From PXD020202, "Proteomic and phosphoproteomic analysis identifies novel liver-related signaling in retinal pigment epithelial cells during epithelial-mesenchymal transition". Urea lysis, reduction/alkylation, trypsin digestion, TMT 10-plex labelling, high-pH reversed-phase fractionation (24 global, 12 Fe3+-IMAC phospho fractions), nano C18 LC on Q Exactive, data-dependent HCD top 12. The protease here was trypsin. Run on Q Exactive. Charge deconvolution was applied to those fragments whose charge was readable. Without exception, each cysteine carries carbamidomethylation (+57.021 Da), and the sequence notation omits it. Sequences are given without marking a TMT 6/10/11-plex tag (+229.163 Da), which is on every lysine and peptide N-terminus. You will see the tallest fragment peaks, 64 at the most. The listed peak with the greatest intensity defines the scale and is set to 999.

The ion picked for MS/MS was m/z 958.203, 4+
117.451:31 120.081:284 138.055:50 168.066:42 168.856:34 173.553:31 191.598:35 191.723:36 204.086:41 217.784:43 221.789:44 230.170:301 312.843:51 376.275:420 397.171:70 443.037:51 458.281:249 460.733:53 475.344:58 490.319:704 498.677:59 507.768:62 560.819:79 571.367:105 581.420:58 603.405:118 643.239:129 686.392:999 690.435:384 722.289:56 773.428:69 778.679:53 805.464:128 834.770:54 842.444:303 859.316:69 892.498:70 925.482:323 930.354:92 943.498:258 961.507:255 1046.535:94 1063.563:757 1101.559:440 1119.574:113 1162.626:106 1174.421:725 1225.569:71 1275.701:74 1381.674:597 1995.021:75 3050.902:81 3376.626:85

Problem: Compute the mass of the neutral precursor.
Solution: Taking the proton mass 1.00728 off the m/z and then multiplying by 4 gives 3828.783 Da.

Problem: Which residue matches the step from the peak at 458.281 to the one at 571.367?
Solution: A residue mass of 113.084, that of leucine or isoleucine (L/I), matches the observed gap of 113.086.

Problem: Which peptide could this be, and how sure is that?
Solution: LDLDSSTASFDPPSDMDSEAEDLVGNSDSLNK (very high)

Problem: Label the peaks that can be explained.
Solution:
120.081 imm F
230.170 intact tag
376.275 y1
397.171 internal-DPPS
458.281 b2
490.319 y2
571.367 b3
603.405 y3
643.239 internal-PPSDMD
686.392 b4
690.435 y4
773.428 b5
805.464 y5
842.444 b6-H2O
892.498 y6
943.498 b7-H2O
961.507 b7
1046.535 y8-NH3
1063.563 y8
1101.559 b9-H2O
1119.574 b9
1162.626 y9
1275.701 y10
1381.674 b11